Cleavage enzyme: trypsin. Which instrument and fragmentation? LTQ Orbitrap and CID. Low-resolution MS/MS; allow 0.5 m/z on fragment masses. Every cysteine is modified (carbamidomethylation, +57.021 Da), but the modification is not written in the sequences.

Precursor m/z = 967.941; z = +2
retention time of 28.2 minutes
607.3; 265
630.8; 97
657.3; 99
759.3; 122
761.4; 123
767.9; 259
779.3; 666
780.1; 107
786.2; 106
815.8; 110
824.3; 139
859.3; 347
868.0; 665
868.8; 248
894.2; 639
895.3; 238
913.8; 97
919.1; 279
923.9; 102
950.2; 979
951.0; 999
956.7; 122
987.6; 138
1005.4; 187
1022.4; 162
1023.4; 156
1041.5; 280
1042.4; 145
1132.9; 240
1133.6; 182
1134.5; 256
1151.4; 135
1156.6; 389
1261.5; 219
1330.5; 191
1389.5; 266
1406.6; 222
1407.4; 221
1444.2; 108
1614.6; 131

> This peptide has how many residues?
18 amino acid residues.

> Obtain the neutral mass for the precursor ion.
A neutral mass of 1933.867 Da follows from (m/z − 1.00728) × 2.

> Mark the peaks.
y6+ = 607.3, y8+ +GD = 779.3, y9+ +D = 894.2, y10+ +Q = 1022.4, y13+ +QQQ = 1406.6, y14++ +Q = 767.9, y15++ +L = 824.3, y16++ +S = 868.0, b6+ = 657.3, b9+ +QQQ = 1041.5, b10+ +D = 1156.6, b15+ = 1614.6, y8-H2O+ = 761.4, y10-NH3+ = 1005.4, y12-NH3+ = 1261.5, y12-H2O++ = 630.8, y8+ isotope = 780.1, y9+ isotope = 895.3, b9+ isotope = 1042.4, y13+ isotope = 1407.4

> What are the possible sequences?
SLSLQQQQQDGDNGDSSK, high

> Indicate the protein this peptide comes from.
Ubiquitin carboxyl-terminal hydrolase 47 (Usp47, Q8BY87), residues 882 to 899.

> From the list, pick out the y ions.
y6, y8, y9, y10, y13, y14, y15 and y16.

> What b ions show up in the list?
b6, b9, b10 and b15.

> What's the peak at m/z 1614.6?
The peak at m/z 1614.6 is the ion b15+, which here means the first 15 residues (SLSLQQQQQDGDNGD), charge 1+.